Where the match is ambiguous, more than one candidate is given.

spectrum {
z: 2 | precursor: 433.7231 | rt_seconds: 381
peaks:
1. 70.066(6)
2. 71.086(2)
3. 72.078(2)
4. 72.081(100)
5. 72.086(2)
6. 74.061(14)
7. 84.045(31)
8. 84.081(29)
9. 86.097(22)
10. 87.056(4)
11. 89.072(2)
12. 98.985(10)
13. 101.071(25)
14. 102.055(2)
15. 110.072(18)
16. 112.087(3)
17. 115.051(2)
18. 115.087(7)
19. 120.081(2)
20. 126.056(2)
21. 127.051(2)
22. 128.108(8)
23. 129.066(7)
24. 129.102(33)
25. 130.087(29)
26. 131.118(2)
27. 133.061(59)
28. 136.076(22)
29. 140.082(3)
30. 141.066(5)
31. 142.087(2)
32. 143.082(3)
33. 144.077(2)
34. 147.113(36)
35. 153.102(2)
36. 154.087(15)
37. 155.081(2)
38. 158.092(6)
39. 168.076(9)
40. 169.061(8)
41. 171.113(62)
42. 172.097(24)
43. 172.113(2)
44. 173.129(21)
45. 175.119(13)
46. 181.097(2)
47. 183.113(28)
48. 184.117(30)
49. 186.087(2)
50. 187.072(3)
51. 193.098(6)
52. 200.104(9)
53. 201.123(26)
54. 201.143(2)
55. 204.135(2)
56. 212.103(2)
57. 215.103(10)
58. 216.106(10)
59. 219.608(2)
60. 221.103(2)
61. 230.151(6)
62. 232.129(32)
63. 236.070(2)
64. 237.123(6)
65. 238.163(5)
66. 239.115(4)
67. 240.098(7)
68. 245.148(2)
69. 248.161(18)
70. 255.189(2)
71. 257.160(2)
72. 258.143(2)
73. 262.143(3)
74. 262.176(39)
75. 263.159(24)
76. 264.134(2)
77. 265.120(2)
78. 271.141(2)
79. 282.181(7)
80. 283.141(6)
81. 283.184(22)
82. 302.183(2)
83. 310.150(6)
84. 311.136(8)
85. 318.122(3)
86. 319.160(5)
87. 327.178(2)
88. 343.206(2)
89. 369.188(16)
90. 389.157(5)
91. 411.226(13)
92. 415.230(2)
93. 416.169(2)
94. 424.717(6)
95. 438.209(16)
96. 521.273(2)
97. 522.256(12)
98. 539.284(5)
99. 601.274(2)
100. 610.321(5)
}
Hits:
* QGAAQYTK (very strong)
Modifications: none; Chemical formula: C37H59N11O13; Precursor error: +2.6 ppm; Matched intensity: 33%; Bond coverage: 6 of 7; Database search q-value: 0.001; Observed mass: 865.432 Da
Matched peaks:
mz,ion
147.113,y(1)
248.161,y(2)
411.226,y(3)
539.284,y(4)
610.321,y(5)
186.087,b(2)
129.102,y(1)-H2O
130.087,y(1)-NH3
230.151,y(2)-H2O
521.273,y(4)-H2O
522.256,y(4)-NH3
168.076,b(2)-H2O
169.061,b(2)-NH3
239.115,b(3)-H2O
240.098,b(3)-NH3
310.150,b(4)-H2O
311.136,b(4)-NH3
438.209,b(5)-H2O
601.274,b(6)-H2O
101.071,a(1)
158.092,a(2)
424.717,precursor-H2O^2
200.104,internal GAA
271.141,internal AAQ
74.061,imm. T
84.045,imm. Q-NH3
84.081,imm. K-NH3
136.076,imm. Y

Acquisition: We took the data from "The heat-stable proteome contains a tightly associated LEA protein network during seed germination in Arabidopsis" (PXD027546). Taxon: Arabidopsis thaliana. Experimental condition: strain: Col-0; genotype: wild type; extract: heat-stable protein fraction. Cleaved with trypsin. For these measurements the instrument was Q Exactive HF and fragmentation was done by HCD.